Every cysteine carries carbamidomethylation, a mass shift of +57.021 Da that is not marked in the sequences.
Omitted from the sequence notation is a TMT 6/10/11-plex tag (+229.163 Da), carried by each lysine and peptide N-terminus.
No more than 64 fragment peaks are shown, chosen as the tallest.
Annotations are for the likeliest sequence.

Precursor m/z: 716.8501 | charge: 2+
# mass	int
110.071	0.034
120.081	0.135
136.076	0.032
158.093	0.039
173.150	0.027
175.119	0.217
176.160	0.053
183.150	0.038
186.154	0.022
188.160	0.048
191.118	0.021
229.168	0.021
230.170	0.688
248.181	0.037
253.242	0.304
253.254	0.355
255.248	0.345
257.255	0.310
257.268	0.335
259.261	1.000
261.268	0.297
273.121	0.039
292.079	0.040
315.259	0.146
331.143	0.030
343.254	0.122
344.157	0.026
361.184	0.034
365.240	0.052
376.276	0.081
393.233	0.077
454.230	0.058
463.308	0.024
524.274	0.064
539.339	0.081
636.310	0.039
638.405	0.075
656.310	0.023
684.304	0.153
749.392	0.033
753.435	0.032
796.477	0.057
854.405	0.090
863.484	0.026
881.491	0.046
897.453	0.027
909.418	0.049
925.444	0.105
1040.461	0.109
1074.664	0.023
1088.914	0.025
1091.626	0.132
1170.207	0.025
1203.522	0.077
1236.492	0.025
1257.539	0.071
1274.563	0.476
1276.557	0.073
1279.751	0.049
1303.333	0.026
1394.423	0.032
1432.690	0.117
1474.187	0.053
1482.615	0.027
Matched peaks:
230.170	cleaved tag
175.119	y1
684.304	b3
120.081	imm. F
1432.690	precursor
1040.461	y9
925.444	b6
854.405	b5
393.233	b1
524.274	b2
365.240	a1
909.418	y8
158.093	y1-NH3
273.121	y2-NH3
636.310	y6
361.184	y3
749.392	y7
136.076	imm. Y
897.453	a6
344.157	y3-NH3
656.310	a3
Putative peptide: YMCLGAFADR [99%]
Mods: only the fixed ones; Share of listed intensity explained: 29%; Bonds covered: 8 of 9; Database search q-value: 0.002; Protein match: Vitellogenin (MGAL_10B083961, A0A8B6F3S5); Peptide ends: one end was not made by the enzyme; Order taken from the database: A8-D9

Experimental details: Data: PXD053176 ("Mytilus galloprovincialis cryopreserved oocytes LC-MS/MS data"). Species: Mytilus galloprovincialis. The sample: material: oocytes; multiplexed conditions: seawater control, DMSO 1.5 M, ethylene glycol 1.5 M, each cryoprotectant with flash freezing or monitored slow freezing; fraction: 5. Proteins were proteolysed with trypsin. MS instrument: LTQ Orbitrap Elite.